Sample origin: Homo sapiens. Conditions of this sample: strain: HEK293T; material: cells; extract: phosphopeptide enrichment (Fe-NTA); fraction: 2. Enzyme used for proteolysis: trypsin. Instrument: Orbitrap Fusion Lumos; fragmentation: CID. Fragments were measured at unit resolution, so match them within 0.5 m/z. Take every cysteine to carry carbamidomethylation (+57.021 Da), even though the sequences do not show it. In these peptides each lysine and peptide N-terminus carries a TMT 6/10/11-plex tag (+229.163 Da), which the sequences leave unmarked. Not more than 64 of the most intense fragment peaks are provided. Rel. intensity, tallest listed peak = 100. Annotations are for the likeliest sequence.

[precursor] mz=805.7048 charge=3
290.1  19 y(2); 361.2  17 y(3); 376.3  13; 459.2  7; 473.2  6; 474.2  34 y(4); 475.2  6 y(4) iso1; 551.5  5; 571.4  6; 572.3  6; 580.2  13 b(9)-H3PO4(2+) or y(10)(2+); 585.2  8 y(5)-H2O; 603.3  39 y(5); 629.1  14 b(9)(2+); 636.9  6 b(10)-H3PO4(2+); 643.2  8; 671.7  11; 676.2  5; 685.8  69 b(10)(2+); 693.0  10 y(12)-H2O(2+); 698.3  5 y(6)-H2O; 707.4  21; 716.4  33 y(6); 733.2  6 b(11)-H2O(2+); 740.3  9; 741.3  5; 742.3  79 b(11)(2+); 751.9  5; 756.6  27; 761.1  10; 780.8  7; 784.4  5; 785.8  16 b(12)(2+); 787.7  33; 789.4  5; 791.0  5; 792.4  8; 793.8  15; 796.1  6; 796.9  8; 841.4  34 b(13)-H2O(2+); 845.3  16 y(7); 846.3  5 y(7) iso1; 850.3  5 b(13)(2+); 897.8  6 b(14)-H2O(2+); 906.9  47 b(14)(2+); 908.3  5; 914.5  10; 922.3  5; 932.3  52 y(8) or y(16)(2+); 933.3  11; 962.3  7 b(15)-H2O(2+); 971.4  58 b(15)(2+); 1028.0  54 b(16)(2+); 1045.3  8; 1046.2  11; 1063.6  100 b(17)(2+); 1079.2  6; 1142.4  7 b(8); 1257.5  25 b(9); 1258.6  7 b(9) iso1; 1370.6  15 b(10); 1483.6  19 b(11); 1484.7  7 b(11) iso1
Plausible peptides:
#1 VGS(+79.97)ESEDEDLLSELELADR, probability 65%
#2 VGSES(+79.97)EDEDLLSELELADR, probability 35%
The peaks do not settle the modification site.
Species: Homo sapiens
Precursor neutral mass: 2414.093 Da